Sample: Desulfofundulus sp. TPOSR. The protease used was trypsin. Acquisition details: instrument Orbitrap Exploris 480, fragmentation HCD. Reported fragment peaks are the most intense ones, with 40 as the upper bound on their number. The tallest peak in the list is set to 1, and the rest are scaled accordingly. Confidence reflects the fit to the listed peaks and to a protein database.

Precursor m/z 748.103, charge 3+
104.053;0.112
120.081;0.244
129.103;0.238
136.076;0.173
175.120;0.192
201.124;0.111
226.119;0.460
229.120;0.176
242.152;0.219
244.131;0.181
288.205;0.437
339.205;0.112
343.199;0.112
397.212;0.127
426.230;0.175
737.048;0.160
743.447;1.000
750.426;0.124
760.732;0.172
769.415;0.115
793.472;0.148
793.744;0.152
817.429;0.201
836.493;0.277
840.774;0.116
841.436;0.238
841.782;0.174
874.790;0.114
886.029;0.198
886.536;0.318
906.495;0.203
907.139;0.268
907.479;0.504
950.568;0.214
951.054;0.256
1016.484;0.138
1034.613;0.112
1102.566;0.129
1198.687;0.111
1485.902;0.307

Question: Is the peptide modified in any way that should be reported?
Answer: No.

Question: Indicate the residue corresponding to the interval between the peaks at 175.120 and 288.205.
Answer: Measured gap 113.085 versus residue mass 113.084: a match to leucine or isoleucine (L/I).

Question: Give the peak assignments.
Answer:
y1 +R 175.120
y2 +I 288.205
y6 743.447
y7 +Y 906.495
y8 +K 1034.613
y13 1485.902
y15++ +SV 836.493
y16++ +V 886.029
y17++ +E 950.568
b3 +GSV 244.131
b4 +V 343.199
b15++ 750.426
b3-H2O 226.119
b10-H2O 907.479
internal VE-CO 201.124
internal VE 229.120
internal QI 242.152
internal PAGL 339.205
imm. Y 136.076
y16++ 13C 886.536

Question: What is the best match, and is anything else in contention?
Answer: GSVVEVSVPAGLLKYQIVDIR, very strong, 99%

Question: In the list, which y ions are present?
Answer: y1, y2, y6, y7, y8, y13, y15, y16 and y17.